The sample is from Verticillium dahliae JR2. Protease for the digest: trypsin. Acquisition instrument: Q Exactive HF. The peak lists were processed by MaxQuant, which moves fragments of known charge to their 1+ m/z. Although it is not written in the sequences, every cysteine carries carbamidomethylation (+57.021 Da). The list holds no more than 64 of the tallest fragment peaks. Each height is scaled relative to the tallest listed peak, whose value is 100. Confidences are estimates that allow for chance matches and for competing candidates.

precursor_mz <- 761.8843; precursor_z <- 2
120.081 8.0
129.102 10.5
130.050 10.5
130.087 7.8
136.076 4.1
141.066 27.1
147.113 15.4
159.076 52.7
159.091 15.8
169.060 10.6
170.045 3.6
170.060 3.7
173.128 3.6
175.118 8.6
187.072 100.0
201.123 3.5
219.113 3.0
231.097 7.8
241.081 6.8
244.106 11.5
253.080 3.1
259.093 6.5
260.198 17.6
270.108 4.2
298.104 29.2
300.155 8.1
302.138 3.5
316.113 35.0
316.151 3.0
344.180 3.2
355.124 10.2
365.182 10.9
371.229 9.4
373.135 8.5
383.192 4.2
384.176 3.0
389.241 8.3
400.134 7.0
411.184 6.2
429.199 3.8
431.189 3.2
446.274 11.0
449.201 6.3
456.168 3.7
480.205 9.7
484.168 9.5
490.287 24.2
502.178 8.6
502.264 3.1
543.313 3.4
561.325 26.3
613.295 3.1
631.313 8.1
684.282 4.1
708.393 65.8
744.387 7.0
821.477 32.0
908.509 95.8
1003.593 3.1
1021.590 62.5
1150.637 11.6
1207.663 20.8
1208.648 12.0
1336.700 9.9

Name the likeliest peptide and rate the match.
GEEGELSIFATEIK
Reliability: 99%
Could also be: none in contention

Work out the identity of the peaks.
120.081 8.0 [imm F]
129.102 10.5 [y1-18]
130.050 10.5 [n/a]
130.087 7.8 [y1-17]
136.076 4.1 [n/a]
141.066 27.1 [n/a]
147.113 15.4 [y1]
159.076 52.7 [a2]
159.091 15.8 [n/a]
169.060 10.6 [b2-18]
170.045 3.6 [n/a]
170.060 3.7 [n/a]
173.128 3.6 [int(LS-28)]
175.118 8.6 [n/a]
187.072 100.0 [b2]
201.123 3.5 [int(LS)]
219.113 3.0 [int(FA)]
231.097 7.8 [int(TE)]
241.081 6.8 [int(EE-18)]
244.106 11.5 [n/a]
253.080 3.1 [n/a]
259.093 6.5 [int(EE)]
260.198 17.6 [y2]
270.108 4.2 [n/a]
298.104 29.2 [b3-18]
300.155 8.1 [int(GEL)]
302.138 3.5 [n/a]
316.113 35.0 [b3]
316.151 3.0 [n/a]
344.180 3.2 [int(TEI)]
355.124 10.2 [b4-18]
365.182 10.9 [n/a]
371.229 9.4 [y3-18]
373.135 8.5 [b4]
383.192 4.2 [n/a]
384.176 3.0 [n/a]
389.241 8.3 [y3]
400.134 7.0 [n/a]
411.184 6.2 [n/a]
429.199 3.8 [int(EGEL)]
431.189 3.2 [n/a]
446.274 11.0 [n/a]
449.201 6.3 [int(FATE)]
456.168 3.7 [n/a]
480.205 9.7 [n/a]
484.168 9.5 [b5-18]
490.287 24.2 [y4]
502.178 8.6 [b5]
502.264 3.1 [n/a]
543.313 3.4 [y5-18]
561.325 26.3 [y5]
613.295 3.1 [n/a]
631.313 8.1 [n/a]
684.282 4.1 [b7-18]
708.393 65.8 [y6]
744.387 7.0 [n/a]
821.477 32.0 [y7]
908.509 95.8 [y8]
1003.593 3.1 [n/a]
1021.590 62.5 [y9]
1150.637 11.6 [y10]
1207.663 20.8 [y11]
1208.648 12.0 [n/a]
1336.700 9.9 [y12]